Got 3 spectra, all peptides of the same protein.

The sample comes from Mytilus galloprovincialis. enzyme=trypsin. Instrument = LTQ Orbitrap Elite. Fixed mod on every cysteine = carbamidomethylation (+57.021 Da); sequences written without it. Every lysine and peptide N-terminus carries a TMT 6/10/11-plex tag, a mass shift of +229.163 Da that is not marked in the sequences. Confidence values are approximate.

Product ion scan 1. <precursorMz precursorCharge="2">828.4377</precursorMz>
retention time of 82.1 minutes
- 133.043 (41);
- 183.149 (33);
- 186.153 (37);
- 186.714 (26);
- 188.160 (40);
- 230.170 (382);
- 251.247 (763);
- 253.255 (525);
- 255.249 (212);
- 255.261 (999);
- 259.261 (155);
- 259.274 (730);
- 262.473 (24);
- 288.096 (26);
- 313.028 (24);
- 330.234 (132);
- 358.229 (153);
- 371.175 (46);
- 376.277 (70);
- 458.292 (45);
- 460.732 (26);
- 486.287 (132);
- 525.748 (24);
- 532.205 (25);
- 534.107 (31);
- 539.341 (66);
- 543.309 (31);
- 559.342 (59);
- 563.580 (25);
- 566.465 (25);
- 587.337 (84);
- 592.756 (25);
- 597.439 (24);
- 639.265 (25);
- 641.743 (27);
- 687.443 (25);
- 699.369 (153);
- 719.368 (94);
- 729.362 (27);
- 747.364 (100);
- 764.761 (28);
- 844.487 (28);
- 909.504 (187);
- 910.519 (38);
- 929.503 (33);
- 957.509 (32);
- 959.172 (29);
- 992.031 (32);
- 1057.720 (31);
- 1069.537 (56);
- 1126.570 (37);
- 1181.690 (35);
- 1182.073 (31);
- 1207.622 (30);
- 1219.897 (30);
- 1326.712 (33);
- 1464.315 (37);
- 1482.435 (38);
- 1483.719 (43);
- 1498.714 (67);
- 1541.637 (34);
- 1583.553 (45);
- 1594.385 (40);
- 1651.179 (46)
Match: QQTCPICYK
Reliability: very high
Fragment annotation: 230.170 = cleaved tag, 909.504 = y5, 699.369 = y3, 358.229 = b1, 330.234 = a1, 486.287 = b2, 747.364 = b4, 719.368 = a4, 587.337 = b3, 376.277 = y1, 539.341 = y2, 559.342 = a3, 1069.537 = y6, 458.292 = a2, 133.043 = imm(C(cam)), 929.503 = a6, 957.509 = b6, 729.362 = b4-H2O

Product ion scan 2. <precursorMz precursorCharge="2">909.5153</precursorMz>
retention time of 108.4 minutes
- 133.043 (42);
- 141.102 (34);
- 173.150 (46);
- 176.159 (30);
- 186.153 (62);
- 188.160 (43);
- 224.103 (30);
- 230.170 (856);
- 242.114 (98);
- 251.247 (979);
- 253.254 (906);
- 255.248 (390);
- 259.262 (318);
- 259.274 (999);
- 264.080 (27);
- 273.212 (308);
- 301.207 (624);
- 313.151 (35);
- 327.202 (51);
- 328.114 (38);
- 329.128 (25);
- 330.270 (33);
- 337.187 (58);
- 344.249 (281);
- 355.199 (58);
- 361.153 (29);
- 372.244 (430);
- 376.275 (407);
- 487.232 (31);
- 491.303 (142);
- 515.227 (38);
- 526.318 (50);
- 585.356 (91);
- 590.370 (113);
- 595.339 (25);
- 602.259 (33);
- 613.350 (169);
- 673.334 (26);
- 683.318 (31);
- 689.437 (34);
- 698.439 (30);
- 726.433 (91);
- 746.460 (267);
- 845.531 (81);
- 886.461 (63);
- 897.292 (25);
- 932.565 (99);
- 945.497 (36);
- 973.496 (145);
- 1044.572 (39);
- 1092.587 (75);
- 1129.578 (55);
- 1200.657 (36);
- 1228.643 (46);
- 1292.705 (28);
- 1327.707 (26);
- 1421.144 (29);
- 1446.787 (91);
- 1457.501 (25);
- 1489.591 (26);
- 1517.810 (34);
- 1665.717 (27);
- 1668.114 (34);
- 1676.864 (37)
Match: AAPGSLCSVGVVDK
Reliability: very high
Fragment annotation: 230.170 = cleaved tag, 301.207 = b1, 372.244 = b2, 376.275 = y1, 273.212 = a1, 344.249 = a2, 746.460 = y5, 613.350 = b5, 973.496 = b8, 491.303 = y2, 590.370 = y3, 932.565 = y7, 242.114 = int. PGS, 726.433 = b6, 585.356 = a5, 1446.787 = y12, 845.531 = y6, 1092.587 = y8, 886.461 = b7, 355.199 = int. PGSL, 1129.578 = b10, 526.318 = b4, 1228.643 = b11, 133.043 = imm(C(cam)), 515.227 = int. PGSLC, 945.497 = a8, 1200.657 = a11, 313.151 = int. APGS, 689.437 = y4, 1517.810 = y13, 602.259 = int. PGSLCS, 698.439 = a6, 224.103 = int. PGS-H2O, 361.153 = int. SLC, 1292.705 = y10, 595.339 = b5-H2O

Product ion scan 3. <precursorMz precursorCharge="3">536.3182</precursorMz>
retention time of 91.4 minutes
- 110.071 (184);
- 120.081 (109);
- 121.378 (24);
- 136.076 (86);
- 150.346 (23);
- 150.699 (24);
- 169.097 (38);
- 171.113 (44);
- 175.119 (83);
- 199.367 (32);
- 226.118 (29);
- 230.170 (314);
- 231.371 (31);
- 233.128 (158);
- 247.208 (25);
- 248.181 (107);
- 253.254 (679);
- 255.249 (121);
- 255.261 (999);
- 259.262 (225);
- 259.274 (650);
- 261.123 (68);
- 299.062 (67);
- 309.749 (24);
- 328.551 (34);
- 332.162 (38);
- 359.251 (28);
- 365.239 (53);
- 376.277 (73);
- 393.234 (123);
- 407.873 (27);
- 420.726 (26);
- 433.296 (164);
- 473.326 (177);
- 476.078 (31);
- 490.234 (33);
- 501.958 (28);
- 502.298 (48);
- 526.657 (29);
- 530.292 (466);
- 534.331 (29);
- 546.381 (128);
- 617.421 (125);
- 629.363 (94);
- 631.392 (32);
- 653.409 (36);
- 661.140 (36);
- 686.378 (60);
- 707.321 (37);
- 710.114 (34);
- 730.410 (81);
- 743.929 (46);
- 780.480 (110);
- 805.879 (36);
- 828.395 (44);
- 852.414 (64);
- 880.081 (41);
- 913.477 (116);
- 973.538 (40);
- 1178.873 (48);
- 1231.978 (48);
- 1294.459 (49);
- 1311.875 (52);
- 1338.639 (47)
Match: YHVTPYALGK
Reliability: very high
Fragment annotation: 530.292 = b2, 230.170 = cleaved tag, 110.071 = imm(H), 433.296 = y2, 546.381 = y3, 617.421 = y4, 393.234 = b1, 780.480 = y5, 629.363 = b3, 136.076 = imm(Y), 730.410 = b4, 376.277 = y1, 365.239 = a1, 502.298 = a2, 332.162 = int. PYA, 359.251 = y1-NH3

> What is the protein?
Apple domain-containing protein (MGAL_10B049696, A0A8B6CCQ6).

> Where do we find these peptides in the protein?
AAPGSLCSVGVVDK (293-306), YHVTPYALGK (580-589), QQTCPICYK (1239-1247).

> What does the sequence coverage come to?
2% of the protein: 33 of 1362 residues.